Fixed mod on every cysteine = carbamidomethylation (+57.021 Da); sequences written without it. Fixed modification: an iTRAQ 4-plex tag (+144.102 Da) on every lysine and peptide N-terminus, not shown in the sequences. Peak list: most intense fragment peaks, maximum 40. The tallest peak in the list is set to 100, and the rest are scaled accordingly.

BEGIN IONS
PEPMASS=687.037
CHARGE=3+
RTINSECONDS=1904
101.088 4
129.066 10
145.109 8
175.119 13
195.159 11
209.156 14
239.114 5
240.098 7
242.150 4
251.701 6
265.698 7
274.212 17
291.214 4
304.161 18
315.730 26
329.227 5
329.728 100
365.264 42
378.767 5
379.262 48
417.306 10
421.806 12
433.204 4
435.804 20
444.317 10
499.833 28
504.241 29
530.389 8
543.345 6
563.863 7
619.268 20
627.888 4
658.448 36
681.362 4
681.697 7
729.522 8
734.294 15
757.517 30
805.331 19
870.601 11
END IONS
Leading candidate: KIQVLQQQADDAEER - 0.99
Modified residues: only the fixed ones | Calculated monoisotopic mass: 2058.0949 Da | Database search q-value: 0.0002
Annotated peaks: 329.728 (b(3)++), 379.262 (b(4)++), 658.448 (b(3)), 757.517 (b(4)), 504.241 (y(4)), 499.833 (b(6)++), 619.268 (y(5)), 435.804 (b(5)++), 805.331 (y(7)), 304.161 (y(2)), 734.294 (y(6)), 209.156 (b(1)++), 175.119 (y(1)), 870.601 (b(5)), 417.306 (b(1)), 530.389 (b(2)), 145.109 (tag ion), 729.522 (a(4)), 563.863 (b(7)++), 681.697 (parent-NH3+++ M+1), 265.698 (b(2)++), 433.204 (y(3)), 627.888 (b(8)++), 681.362 (parent-NH3+++), 242.150 (internal-IQ)

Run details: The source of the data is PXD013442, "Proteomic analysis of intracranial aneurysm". The sample originates from Homo sapiens. Sample conditions: material: brain vessel tissue; groups in itraq mix: control and three intracranial aneurysm subgroups (pooled). Proteins were subjected to digestion with trypsin. Peptides were fragmented with HCD and the spectra were recorded on LTQ Orbitrap.